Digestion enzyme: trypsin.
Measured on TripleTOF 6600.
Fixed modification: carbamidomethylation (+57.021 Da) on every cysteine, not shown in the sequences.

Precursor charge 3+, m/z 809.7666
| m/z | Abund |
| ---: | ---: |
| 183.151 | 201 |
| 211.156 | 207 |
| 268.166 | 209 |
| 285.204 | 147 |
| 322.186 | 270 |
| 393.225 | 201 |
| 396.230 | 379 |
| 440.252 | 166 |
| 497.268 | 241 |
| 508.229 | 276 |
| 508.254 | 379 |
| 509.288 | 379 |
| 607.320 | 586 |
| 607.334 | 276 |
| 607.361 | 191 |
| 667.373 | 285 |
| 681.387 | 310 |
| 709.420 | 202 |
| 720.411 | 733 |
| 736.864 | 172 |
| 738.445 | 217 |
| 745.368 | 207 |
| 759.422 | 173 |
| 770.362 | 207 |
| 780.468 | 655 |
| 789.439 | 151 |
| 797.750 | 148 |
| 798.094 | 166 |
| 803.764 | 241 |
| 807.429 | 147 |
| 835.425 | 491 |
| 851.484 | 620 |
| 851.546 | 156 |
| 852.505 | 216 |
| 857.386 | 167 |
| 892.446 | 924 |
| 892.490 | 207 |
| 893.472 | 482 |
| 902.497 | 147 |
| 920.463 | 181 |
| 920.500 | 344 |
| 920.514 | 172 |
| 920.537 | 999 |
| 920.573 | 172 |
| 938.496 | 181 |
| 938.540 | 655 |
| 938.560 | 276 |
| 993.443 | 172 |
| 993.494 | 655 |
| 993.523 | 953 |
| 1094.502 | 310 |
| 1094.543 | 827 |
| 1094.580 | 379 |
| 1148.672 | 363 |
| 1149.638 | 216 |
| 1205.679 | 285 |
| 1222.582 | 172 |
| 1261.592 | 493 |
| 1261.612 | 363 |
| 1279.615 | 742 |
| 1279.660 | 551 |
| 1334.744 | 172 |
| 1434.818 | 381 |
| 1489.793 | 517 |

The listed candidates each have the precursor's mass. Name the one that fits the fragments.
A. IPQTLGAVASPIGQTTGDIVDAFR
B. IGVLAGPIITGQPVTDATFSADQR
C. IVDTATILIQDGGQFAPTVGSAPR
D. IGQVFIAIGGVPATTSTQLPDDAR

Option A, IPQTLGAVASPIGQTTGDIVDAFR. b and y ion matches: 22 for A, 0 for B, 0 for C and 0 for D.

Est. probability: 99%
Fragment annotation: y(8)+ = 892.45; y(10)+ = 1094.54; y(12)+ = 1279.62; y(6)+ = 720.41; b(8)+ = 780.47; b(10)+ = 938.54; y(9)+ = 993.49; b(9)+ = 851.48; y(5)+ = 607.32; y(14)+ = 1489.79; y(7)+ = 835.43; b(15)+ = 1434.82; y(4)+ = 508.25; b(12)+ = 1148.67; y(12)-H2O+ = 1261.61; b(7)+ = 681.39; b(13)+ = 1205.68; y(2)+ = 322.19; y(9)++ = 497.27; parent-H2O+++ = 803.76; internal PIG = 268.17; y(14)++ = 745.37; a(2)+ = 183.15; y(3)+ = 393.23; y(14)-NH3++ = 736.86; b(10)-H2O+ = 920.51; y(11)+ = 1222.58; b(4)+ = 440.25